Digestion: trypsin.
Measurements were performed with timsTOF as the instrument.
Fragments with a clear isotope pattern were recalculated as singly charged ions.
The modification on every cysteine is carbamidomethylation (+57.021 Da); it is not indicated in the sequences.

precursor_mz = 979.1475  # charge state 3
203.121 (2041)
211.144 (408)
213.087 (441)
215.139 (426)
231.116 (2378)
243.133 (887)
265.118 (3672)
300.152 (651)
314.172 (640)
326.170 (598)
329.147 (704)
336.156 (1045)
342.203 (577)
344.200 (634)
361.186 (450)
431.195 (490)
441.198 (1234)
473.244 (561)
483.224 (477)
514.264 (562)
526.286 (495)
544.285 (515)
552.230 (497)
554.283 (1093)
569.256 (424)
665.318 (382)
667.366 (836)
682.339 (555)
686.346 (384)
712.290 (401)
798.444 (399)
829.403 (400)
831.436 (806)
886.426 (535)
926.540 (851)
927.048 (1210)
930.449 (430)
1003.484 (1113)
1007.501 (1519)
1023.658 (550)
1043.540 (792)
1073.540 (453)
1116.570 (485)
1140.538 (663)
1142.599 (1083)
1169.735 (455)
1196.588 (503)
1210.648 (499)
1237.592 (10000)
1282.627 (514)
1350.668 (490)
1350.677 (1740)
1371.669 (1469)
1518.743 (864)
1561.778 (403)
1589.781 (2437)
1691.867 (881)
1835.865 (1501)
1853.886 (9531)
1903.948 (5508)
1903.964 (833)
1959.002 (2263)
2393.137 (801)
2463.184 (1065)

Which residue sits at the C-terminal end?
The residue is arginine (R).

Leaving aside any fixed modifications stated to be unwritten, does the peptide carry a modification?
No modifications to list.

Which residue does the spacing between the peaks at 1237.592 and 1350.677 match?
Between the peaks lies a gap of 113.085, matching leucine or isoleucine (L/I), for which the residue mass is 113.084.

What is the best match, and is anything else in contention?
MVIEACSLQPDIDILPHGDQTQIGER (very high)

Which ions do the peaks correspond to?
203.121 a(2) | 211.144 int(LP) | 213.087 int(PD) | 215.139 int(IE-CO) | 231.116 b(2) | 243.133 int(IE) | 314.172 int(IEA) | 326.170 int(PDI) | 342.203 int(VIE) | 344.200 b(3) | 361.186 y(3) | 441.198 int(PDID) | 473.244 b(4) | 544.285 b(5) | 554.283 int(PDIDI) | 667.366 int(PDIDIL) | 686.346 y(6)-NH3 | 831.436 y(7) | 886.426 b(8)-H2O | 1003.484 y(9) | 1007.501 y(18)-H2O++ | 1116.570 y(20)++ | 1140.538 y(10) | 1196.588 y(21)++ | 1237.592 y(11) | 1350.677 y(12) | 1561.778 y(14)-NH3 | 1691.867 y(15) | 1903.948 y(17) | 2463.184 y(22)

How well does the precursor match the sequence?
We calculate m/z 979.1478, so the error is -0.3 ppm.

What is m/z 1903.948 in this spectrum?
The peak at m/z 1903.948 comes from y(17), that is, the last 17 residues (PDIDILPHGDQTQIGER), charge 1+.

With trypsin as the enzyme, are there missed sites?
None were missed.

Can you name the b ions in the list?
b2, b3, b4 and b5.